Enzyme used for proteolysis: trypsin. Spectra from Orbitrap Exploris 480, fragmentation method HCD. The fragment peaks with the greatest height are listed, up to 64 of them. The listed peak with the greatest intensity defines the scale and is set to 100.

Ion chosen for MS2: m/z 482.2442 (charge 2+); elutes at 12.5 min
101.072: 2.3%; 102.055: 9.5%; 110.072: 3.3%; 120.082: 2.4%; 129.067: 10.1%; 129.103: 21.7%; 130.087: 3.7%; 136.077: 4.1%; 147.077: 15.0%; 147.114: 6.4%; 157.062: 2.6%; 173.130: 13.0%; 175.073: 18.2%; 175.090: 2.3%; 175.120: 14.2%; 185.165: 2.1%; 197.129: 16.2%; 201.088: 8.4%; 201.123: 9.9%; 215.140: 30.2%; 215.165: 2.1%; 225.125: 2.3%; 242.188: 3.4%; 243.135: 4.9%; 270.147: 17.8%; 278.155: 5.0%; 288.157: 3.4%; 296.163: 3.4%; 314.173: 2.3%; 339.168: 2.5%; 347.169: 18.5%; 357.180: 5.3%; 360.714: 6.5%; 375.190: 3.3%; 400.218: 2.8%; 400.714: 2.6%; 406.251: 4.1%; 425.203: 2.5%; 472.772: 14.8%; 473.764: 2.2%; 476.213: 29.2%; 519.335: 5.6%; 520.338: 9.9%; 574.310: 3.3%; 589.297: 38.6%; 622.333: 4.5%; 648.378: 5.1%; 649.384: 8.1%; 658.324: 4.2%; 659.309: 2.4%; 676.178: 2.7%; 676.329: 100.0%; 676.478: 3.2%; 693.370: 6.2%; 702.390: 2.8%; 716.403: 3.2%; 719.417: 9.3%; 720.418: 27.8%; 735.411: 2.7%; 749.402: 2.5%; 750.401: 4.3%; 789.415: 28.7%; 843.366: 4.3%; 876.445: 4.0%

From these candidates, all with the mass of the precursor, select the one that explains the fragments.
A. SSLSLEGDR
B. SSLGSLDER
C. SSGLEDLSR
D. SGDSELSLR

Answer: A

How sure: 99%
Fragment matches:
imm(E): 102.06
a2: 147.08
b2-H2O: 157.06
int. SL-CO: 173.13
b2: 175.07
y1: 175.12
int. SL: 201.12
int. LE-CO: 215.14
int. LE-H2O: 225.13
int. LE: 243.14
b3-H2O: 270.15
b3: 288.16
y3: 347.17
b4-H2O: 357.18
b4: 375.19
y4: 476.21
y5: 589.30
y6-H2O: 658.32
y6-NH3: 659.31
y6: 676.33
y7: 789.42
y8: 876.45